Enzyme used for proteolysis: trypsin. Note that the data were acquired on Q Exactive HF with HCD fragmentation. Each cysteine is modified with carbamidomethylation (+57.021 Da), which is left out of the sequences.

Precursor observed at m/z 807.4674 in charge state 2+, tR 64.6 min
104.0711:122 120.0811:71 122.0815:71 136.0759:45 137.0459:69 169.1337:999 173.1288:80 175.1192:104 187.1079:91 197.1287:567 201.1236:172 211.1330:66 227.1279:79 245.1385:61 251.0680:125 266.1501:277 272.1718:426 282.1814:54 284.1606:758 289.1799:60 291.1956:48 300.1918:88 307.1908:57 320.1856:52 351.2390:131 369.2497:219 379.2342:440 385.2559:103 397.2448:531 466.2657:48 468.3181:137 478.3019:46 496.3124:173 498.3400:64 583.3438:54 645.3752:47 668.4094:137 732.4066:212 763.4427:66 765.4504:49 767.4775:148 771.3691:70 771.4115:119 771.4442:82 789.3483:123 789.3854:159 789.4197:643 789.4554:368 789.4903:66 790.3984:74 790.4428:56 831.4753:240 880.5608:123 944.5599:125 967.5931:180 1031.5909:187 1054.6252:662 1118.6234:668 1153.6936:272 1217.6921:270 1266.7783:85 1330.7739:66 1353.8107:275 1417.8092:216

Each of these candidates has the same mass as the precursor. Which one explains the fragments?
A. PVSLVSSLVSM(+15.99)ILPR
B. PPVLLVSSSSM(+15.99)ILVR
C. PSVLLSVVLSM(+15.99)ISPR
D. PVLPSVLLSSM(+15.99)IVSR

PVSLVSSLVSM(+15.99)ILPR, listed as A.

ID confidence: high
Peaks accounted for: a2 = 169.13, int(SL-CO) = 173.13, y1 = 175.12, int(VS) = 187.11, b2 = 197.13, int(SL) = 201.12, b3-H2O = 266.15, y2 = 272.17, int(VSL-H2O) = 282.18, b3 = 284.16, int(VSL) = 300.19, a4 = 369.25, b4-H2O = 379.23, y3 = 385.26, b4 = 397.24, a5 = 468.32, b5-H2O = 478.30, b5 = 496.31, y4 = 498.34, b6 = 583.34, y5 = 645.38, y6-CH4SO = 668.41, y6 = 732.41, b8-H2O = 765.45, y7-CH4SO = 767.48, y7 = 831.48, y8-CH4SO = 880.56, y8 = 944.56, y9-CH4SO = 967.59, y9 = 1031.59, y10-CH4SO = 1054.63, y10 = 1118.62, y11-CH4SO = 1153.69, y11 = 1217.69, y12-CH4SO = 1266.78, y12 = 1330.77, y13-CH4SO = 1353.81, y13 = 1417.81